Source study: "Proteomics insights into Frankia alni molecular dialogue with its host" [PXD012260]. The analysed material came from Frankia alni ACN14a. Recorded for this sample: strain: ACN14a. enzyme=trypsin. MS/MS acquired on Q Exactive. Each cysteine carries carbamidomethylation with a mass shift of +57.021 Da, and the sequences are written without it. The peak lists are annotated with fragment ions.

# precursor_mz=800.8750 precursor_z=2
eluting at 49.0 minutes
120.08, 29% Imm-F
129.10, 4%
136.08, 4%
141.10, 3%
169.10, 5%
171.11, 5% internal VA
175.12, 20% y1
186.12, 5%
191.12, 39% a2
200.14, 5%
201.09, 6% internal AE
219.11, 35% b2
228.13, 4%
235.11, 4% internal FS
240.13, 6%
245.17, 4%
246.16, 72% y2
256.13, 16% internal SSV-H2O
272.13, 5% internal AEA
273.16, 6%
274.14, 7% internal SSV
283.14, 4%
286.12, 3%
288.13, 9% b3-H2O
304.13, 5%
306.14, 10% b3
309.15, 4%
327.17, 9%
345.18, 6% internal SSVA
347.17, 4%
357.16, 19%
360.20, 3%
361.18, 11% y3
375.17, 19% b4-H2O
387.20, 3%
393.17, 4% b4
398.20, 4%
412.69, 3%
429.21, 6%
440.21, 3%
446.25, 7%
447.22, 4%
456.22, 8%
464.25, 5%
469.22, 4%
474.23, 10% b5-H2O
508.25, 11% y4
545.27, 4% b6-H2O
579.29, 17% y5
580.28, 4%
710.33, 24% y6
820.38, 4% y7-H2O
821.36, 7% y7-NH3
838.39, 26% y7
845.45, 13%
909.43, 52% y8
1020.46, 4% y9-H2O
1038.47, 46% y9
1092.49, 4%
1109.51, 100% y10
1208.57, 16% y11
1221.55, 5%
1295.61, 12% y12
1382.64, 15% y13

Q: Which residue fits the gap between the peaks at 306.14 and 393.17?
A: The step is 87.03; serine (S) has residue mass 87.03 and matches it.

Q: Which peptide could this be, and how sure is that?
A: AFSSVAEAQMAFDAR (confidence 99%)

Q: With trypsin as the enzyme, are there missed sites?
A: Missed sites: 0.

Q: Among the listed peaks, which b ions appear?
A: b2, b3 and b4.

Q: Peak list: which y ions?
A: y1, y2, y3, y4, y5, y6, y7, y8, y9, y10, y11, y12 and y13.

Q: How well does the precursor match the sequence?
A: The expected m/z is 800.8748, making the error +0.2 ppm.